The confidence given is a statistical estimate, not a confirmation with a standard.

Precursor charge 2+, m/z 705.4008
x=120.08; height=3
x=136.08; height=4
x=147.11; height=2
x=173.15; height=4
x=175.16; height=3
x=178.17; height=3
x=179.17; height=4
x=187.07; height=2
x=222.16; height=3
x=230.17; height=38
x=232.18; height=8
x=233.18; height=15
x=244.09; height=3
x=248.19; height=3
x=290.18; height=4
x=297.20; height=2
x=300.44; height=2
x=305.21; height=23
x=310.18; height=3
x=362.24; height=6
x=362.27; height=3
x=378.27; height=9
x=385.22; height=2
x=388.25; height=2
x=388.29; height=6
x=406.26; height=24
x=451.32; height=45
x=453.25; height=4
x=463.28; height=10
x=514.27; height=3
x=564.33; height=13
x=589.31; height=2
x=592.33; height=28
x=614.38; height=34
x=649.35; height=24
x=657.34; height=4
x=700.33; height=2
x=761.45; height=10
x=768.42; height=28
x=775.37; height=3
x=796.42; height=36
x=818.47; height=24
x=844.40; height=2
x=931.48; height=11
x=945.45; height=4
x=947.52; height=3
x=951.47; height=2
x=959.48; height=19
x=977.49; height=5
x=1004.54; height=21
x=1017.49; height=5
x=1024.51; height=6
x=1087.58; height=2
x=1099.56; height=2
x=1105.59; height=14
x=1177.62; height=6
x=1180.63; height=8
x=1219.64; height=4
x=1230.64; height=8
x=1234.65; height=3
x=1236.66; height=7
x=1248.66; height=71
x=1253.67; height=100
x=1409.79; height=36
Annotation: 120.08 = F immonium, 136.08 = Y immonium, 244.09 = int. GEG, 305.21 = tag ion, 378.27 = a1, 406.26 = b1, 451.32 = y1, 463.28 = b2, 564.33 = a3, 592.33 = b3, 614.38 = y2, 649.35 = b4, 761.45 = y3, 768.42 = a5, 796.42 = b5, 818.47 = y4, 931.48 = a6, 947.52 = y5, 959.48 = b6, 1004.54 = y6, 1409.79 = precursor
Ranking:
1. (tmtpro)-TGEGFYK(tmtpro), firm, 99%
Chemical formula: C53[13C]14H102N10[15N]4O18
Calculated monoisotopic mass: 1408.7848 Da
Precursor error: +1.6 ppm
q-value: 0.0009
Organism: Homo sapiens
Precursor neutral mass: 1408.787 Da

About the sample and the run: The sample was prepared from Homo sapiens. Proteins were cut into peptides with trypsin. The experiment used Q Exactive HF-X as its mass spectrometer. Peaks come from MaxQuant's processed lists, in which most multiply charged fragments are given as 1+.